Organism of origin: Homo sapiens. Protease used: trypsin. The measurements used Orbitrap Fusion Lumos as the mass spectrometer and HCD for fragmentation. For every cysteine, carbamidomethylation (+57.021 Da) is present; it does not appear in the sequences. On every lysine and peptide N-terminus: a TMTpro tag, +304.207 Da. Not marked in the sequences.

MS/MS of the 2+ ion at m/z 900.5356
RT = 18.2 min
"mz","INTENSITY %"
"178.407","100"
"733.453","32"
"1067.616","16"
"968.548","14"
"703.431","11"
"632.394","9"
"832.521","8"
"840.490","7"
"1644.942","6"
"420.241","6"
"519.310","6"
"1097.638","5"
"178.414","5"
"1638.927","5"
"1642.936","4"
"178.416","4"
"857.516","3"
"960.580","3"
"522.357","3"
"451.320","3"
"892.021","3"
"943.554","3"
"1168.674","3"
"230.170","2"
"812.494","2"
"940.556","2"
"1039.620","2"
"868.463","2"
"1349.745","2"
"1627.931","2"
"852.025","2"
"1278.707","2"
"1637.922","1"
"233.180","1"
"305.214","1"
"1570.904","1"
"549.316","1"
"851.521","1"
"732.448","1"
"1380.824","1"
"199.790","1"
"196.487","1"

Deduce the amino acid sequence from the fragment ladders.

The precursor at m/z 900.5356 with charge 2+ has a neutral mass of 1799.057 Da.

Reading the y ions from the C-terminus, with water plus a proton (19.018) as the start:
y1 451.320: +432.302 = K(+304.21)
y2 522.357: +71.037 = A
y4 733.453: +211.096 = tentatively N + P, order unknown
y5 832.521: +99.068 = V
y6 960.580: +128.059 = Q
y7 1097.638: +137.058 = H
y8 1168.674: +71.036 = A
y10 1380.824: +212.150 = tentatively L/I + V, order unknown
Spacing between the final y ion and MH+: 419.24 = D with the terminal +304.21

Reading from the N-terminal end, the b series starts at a proton (1.007):
b1 420.241: +419.234 = D with the terminal +304.21
b2 519.310: +99.069 = V
b3 632.394: +113.084 = L/I
b4 703.431: +71.037 = A
b5 840.490: +137.059 = H
b6 968.548: +128.058 = Q
b7 1067.616: +99.068 = V
b9 1278.707: +211.091 = tentatively N + P, order unknown
b10 1349.745: +71.038 = A
From the last b ion up to MH+ less water: 432.31 = K(+304.21)

Together the steps give DVLAHQV<211.091>AK, with each open stretch written as its mass. Mass does not tell L from I, so L stands for either.

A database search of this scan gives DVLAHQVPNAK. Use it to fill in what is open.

211.091 = PN (calculated 211.096)
Whole peptide: calculated 1799.055 Da, measured 1799.057.

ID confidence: 99%
Fragment ions: y4 733.45; b7 1067.62; b6 968.55; b4 703.43; b3 632.39; y5 832.52; b5 840.49; b1 420.24; b2 519.31; y7 1097.64; y6 960.58; y2 522.36; y1 451.32; p-NH3++ 892.02; y6-NH3 943.55; y8 1168.67; a5 812.49; a6 940.56; a7 1039.62; b10 1349.75; b9 1278.71; tag ion 305.21; y10 1380.82